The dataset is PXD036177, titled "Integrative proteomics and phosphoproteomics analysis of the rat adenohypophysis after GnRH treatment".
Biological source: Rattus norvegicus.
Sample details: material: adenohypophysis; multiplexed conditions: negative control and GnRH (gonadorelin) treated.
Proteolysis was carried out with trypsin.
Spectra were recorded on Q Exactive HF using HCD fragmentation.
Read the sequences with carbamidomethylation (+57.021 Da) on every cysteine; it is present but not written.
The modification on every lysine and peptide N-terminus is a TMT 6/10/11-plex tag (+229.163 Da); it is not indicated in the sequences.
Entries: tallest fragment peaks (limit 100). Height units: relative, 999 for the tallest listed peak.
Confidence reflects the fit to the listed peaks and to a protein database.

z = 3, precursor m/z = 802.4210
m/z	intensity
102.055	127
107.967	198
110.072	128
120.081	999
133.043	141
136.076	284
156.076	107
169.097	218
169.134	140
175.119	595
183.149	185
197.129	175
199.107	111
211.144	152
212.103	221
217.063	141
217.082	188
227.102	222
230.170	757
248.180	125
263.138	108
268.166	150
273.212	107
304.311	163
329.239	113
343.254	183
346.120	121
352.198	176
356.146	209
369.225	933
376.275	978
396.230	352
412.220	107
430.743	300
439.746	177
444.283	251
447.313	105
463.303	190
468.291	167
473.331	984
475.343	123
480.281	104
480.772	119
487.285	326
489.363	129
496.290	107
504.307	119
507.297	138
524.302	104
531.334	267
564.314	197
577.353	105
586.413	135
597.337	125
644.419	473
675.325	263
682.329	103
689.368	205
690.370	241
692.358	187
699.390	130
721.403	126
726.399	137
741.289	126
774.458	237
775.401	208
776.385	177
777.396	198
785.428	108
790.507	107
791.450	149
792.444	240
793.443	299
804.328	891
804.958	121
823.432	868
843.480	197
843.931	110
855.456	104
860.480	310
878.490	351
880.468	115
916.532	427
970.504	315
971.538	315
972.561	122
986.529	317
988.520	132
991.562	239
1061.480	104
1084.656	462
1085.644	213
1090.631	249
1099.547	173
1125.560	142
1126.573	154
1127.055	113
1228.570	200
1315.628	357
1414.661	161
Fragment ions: {"y1": 175.119, "y3": 369.225, "y4": 468.291, "y5": 597.337, "y7": 823.432, "y7^2+": 412.220, "y8": 970.504, "y9": 1099.547, "y10": 1228.570, "y11": 1315.628, "y12": 1414.661, "b3": 531.334, "b4": 644.419, "b5": 791.450, "b6": 878.490, "b7": 991.562, "b8": 1090.631, "y3-NH3": 352.198, "b6-H2O": 860.480, "internal PEE": 356.146, "Imm-E": 102.055, "Imm-F": 120.081, "cleaved tag": 230.170}
Interpretation: TSLIM[Oxidation]SLVSEEFPEEVPPR
Reliability: 0.99
Could also be: nothing close
PTMs: oxidation on M5
Chemical formula: C104[13C]4H174N23[15N]O35S
Precursor mass error: +0.5 ppm
Source protein: Mitochondrial Rho GTPase (Rhot1, A1L1L6)
Residues: 31-49
Measured neutral mass: 2404.241 Da
Residues whose order the peaks leave open: T1-L3, P13-E14